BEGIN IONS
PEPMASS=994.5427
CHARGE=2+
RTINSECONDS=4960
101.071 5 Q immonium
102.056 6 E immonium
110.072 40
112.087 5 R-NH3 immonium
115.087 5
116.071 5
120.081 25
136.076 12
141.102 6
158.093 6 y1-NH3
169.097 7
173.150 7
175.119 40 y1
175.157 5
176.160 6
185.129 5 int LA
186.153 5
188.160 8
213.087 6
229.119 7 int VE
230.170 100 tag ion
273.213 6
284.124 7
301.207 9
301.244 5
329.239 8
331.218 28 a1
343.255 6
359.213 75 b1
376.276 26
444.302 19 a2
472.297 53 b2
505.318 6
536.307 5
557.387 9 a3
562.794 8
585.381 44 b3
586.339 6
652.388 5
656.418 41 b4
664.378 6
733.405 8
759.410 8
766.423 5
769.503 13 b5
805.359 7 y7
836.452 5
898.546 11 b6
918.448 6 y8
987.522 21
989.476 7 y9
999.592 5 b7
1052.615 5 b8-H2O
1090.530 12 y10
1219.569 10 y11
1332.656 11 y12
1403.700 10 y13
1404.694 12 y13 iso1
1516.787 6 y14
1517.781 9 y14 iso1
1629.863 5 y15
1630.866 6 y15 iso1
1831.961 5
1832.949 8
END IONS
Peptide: [+229.1629]-ELLALETALGGQC[+57.0215]VER - 99%
Modifications: a TMT 6/10/11-plex tag on the N-terminus and carbamidomethylation on C13
Formula: C82[13C]4H147N22[15N]O28S
Matched intensity: 66%
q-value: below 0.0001
Measured neutral mass: 1987.071 Da
Order not shown by the fragments: G10-E15

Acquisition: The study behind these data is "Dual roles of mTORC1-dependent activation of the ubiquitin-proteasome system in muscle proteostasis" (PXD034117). The sample derives from Mus musculus. Sample details: material: skeletal muscle. The digestion used trypsin. For these measurements the instrument was Q Exactive HF.